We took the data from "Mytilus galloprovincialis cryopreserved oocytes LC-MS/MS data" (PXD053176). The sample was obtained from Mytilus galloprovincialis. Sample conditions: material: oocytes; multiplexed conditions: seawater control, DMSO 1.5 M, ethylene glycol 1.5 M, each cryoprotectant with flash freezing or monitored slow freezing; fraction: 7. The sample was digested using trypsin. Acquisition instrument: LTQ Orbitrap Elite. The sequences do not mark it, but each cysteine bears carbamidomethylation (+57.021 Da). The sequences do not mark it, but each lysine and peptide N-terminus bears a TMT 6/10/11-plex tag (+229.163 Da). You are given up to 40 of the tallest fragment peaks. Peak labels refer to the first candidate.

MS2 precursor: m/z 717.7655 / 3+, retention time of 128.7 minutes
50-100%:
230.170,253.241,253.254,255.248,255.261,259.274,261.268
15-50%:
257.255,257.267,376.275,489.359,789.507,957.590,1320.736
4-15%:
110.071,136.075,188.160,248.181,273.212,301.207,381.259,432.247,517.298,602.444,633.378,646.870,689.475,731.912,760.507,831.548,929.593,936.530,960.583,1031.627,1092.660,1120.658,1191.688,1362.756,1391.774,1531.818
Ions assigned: y1 at 376.275; y2 at 489.359; y3 at 602.444; y4 at 689.475; y5 at 760.507; y6 at 831.548; y7 at 960.583; y8 at 1031.627; b1 at 301.207; b2 at 432.247; b3 at 789.507; b5 at 957.590; b6 at 1120.658; b7 at 1191.688; b8 at 1320.736; b9 at 1391.774; b10++ at 731.912; b11-H2O at 1531.818; a1 at 273.212; a5 at 929.593; a6 at 1092.660; imm. Y at 136.075; intact tag at 230.170
Call: AMKPAYAEAASLLK
P(correct): 99%
Runners-up: none
PTMs: only the fixed ones | Chemical formula: C90[13C]12H170N19[15N]3O25S | Monoisotopic mass: 2150.2742 Da | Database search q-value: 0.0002 | From protein: Protein disulfide isomerase family A, member 5 (MGAL_10B034982, A0A8B6H751) | Residues: 220-233 | Taxon: Mytilus galloprovincialis | Observed mass: 2150.275 Da | Stretches of unproven order: P4-A5